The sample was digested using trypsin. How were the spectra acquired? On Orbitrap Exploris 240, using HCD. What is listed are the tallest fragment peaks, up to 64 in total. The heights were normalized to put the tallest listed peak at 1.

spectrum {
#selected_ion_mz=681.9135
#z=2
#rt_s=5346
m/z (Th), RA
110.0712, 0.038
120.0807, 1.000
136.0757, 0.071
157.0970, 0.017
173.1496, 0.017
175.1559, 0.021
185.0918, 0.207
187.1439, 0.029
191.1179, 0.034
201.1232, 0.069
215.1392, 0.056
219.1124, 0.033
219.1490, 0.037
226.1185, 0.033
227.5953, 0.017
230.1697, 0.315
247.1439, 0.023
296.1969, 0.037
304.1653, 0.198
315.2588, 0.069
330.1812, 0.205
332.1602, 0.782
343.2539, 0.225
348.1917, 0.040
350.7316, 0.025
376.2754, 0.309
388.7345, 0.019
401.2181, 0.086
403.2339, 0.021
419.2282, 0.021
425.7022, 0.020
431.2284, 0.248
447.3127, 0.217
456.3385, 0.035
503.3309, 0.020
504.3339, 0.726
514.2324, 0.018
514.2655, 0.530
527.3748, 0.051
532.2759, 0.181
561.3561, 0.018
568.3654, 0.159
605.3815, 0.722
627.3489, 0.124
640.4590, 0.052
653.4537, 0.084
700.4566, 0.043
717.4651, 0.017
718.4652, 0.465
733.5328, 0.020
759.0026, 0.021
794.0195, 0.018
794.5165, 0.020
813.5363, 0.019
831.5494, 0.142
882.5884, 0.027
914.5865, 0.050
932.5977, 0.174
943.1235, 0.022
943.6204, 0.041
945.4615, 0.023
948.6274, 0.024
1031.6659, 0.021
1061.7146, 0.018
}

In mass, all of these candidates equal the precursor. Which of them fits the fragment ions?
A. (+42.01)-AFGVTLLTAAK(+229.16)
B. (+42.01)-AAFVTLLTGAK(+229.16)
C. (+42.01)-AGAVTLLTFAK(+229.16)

Answer: B
Matched b and y ions stand at 2 for A, 12 for B and 3 for C.

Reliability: 0.99
Peak identities:
- 120.0807: imm F
- 157.0970: a2
- 185.0918: b2
- 187.1439: internal-TL-28
- 191.1179: internal-AF-28
- 201.1232: internal-VT
- 215.1392: internal-TL
- 219.1124: internal-AF
- 219.1490: internal-FV-28
- 230.1697: whole tag
- 247.1439: internal-FV
- 304.1653: a3
- 330.1812: internal-FVT-18
- 332.1602: b3
- 348.1917: internal-FVT
- 350.7316: y5-18^2
- 376.2754: y1
- 403.2339: a4
- 419.2282: internal-AFVT
- 431.2284: b4
- 447.3127: y2
- 504.3339: y3
- 514.2655: b5-18
- 532.2759: b5
- 605.3815: y4
- 627.3489: b6-18
- 700.4566: y5-18
- 718.4652: y5
- 813.5363: y6-18
- 831.5494: y6
- 914.5865: y7-18
- 932.5977: y7
- 1031.6659: y8
Apparently also in the isolation window: (+229.16)-LIALLEVLSQK(+229.16)K(+229.16) (3+, m/z 681.46): b2 456.3385, b3 527.3748, b4 640.4590, y2 733.5328, b6 882.5884, y4 948.6274, y5 1061.7146